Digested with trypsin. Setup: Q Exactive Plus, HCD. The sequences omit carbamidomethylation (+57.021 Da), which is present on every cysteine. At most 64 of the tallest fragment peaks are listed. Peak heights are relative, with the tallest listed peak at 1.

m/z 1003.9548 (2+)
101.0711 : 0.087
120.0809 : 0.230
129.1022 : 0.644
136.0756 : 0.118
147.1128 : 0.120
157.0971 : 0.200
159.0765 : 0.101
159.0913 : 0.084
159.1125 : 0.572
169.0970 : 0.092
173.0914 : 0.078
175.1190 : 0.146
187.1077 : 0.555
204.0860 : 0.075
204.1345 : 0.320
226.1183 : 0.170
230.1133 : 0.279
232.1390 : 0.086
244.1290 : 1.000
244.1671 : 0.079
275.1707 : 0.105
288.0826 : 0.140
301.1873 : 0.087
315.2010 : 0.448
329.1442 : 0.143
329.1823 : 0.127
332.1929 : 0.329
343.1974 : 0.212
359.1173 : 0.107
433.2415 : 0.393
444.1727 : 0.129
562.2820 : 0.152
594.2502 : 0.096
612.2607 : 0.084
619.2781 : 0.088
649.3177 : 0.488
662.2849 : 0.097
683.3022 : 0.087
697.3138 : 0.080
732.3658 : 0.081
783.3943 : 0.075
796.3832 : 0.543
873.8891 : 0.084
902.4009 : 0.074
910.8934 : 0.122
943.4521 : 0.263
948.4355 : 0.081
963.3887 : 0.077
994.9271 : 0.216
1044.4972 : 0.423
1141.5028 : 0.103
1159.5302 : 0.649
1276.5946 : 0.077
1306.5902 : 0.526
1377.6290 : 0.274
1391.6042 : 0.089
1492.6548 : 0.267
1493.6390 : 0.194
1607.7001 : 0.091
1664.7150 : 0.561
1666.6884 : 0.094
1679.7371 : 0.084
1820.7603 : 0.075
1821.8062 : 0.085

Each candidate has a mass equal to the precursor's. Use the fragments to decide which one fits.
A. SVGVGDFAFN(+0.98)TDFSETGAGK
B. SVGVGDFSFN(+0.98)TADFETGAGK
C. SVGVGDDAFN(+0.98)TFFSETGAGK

Select C (SVGVGDDAFN(+0.98)TFFSETGAGK).

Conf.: 99%
Peak identities: 120.08 (imm. F), 129.10 (y1-H2O), 147.11 (y1), 157.10 (internal-VG), 159.08 (internal-TG), 159.11 (a2), 169.10 (b2-H2O), 187.11 (b2), 204.13 (y2), 226.12 (b3-H2O), 230.11 (internal-TGA), 244.13 (b3), 275.17 (y3), 288.08 (internal-GDD), 315.20 (a4), 329.14 (internal-GVGD), 332.19 (y4), 343.20 (b4), 359.12 (internal-GDDA), 433.24 (y5), 562.28 (y6), 612.26 (b7-H2O), 649.32 (y7), 683.30 (b8-H2O), 796.38 (y8), 873.89 (y17-NH3++), 910.89 (y18++), 943.45 (y9), 1044.50 (y10), 1141.50 (y11-H2O), 1159.53 (y11), 1306.59 (y12), 1377.63 (y13), 1492.65 (y14), 1607.70 (y15), 1664.72 (y16)